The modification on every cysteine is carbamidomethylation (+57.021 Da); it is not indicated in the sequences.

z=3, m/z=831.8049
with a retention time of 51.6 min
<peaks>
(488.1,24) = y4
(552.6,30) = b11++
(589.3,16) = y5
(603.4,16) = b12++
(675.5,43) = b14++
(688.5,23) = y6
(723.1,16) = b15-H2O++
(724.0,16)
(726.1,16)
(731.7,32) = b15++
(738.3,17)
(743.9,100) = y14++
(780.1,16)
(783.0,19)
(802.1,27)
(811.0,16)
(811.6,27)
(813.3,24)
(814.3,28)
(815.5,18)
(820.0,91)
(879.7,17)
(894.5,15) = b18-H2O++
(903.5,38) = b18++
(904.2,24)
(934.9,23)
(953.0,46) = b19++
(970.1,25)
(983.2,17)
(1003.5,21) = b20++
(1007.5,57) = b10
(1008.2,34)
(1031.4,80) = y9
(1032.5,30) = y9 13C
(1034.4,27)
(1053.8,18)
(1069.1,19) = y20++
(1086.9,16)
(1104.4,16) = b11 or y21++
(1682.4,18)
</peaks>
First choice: LDGAAQRVPVPTGSLTELVTVLEK [strong]
Modified residues: none
Calculated mass: 2492.3850 Da
Precursor error: +3.2 ppm
Backbone bonds with an ion: 9 of 23
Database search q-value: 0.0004
From protein: Glyceraldehyde-3-phosphate dehydrogenase (C8U37_105161, A0A2T5IN64)
Location: 228-251
Organism: Trichococcus patagoniensis
Measured neutral mass: 2492.393 Da
Order not fixed by the main ion series: L1-A4, A5-V10, G13-S14, T16-L18, V21-K24

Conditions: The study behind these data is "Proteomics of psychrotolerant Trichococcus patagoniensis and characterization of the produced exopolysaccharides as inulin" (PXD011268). Origin (species): Trichococcus patagoniensis. Conditions of this sample: strain: DSM 18806T; material: cells; treatment: growth at 30 °C; extract: French press lysate, in-gel tryptic digest; fraction: gel slice b. Protease used: trypsin. Spectra were recorded on LTQ Orbitrap using CID fragmentation. Low-resolution MS/MS; allow 0.5 m/z on fragment masses.